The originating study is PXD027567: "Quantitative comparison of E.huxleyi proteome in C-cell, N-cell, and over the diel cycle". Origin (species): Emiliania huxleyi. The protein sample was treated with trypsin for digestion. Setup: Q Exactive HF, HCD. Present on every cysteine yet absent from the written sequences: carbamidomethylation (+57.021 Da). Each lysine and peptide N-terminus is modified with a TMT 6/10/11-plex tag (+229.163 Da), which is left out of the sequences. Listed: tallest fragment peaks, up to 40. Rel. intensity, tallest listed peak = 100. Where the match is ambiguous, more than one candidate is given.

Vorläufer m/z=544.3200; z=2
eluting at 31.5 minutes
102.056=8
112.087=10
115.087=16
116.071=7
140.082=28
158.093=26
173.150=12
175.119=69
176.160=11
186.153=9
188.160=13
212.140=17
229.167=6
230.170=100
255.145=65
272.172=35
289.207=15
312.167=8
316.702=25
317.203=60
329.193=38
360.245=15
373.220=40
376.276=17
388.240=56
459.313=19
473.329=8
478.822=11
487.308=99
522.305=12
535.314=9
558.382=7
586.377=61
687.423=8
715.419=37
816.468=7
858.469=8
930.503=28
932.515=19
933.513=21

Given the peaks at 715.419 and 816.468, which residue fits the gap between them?
Difference 101.049, in line with threonine (T) (residue mass 101.048).

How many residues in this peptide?
Length: 8 residues.

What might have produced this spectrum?
SAVVETPR
How sure: 0.99
Not ruled out: none found

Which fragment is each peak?
mz,ion
102.056,imm(E)
112.087,imm(R-NH3)
158.093,y1-NH3
175.119,y1
230.170,tag ion
255.145,y2-NH3
272.172,y2
289.207,a1
317.203,b1
360.245,a2
373.220,y3
388.240,b2
459.313,a3
487.308,b3
535.314,prec-H2O++
558.382,a4
586.377,b4
687.423,a5
715.419,b5
816.468,b6

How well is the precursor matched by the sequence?
The theoretical value, m/z 544.3191, yields a relative error of +1.7 ppm.

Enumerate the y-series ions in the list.
y1, y2 and y3.